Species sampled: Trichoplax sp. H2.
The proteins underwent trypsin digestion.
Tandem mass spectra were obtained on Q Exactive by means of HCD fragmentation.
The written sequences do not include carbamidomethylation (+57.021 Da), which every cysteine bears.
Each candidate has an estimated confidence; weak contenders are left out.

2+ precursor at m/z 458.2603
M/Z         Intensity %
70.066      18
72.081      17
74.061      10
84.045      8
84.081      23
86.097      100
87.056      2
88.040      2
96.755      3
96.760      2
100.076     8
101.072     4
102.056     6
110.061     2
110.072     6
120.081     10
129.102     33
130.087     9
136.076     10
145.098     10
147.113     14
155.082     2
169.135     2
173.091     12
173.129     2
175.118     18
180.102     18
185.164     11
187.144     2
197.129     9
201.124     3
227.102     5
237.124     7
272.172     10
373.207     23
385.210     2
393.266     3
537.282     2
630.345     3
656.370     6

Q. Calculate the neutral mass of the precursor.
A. 914.506 Da, which is the difference m/z − 1.00728 multiplied by 2.

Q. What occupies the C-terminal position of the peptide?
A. It is lysine (K).

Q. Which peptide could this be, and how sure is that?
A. ATLSAVPEK (very likely, 95%)

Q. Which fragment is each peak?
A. P immonium at 70.066 | V immonium at 72.081 | T immonium at 74.061 | E-H2O immonium at 84.045 | K-NH3 immonium at 84.081 | L/I immonium at 86.097 | E immonium at 102.056 | y1-H2O at 129.102 | y1-NH3 at 130.087 | a2 at 145.098 | y1 at 147.113 | b2-H2O at 155.082 | VP-CO internal at 169.135 | b2 at 173.091 | LS-CO internal at 173.129 | VP internal at 197.129 | LS internal at 201.124 | PE internal at 227.102 | b4 at 373.207 | y6 at 630.345

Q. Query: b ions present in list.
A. b2 and b4.

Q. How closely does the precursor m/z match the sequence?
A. m/z (calc) = 458.2609; error = -1.4 ppm.

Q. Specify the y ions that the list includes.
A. y1 and y6.

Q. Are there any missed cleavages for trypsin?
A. None present.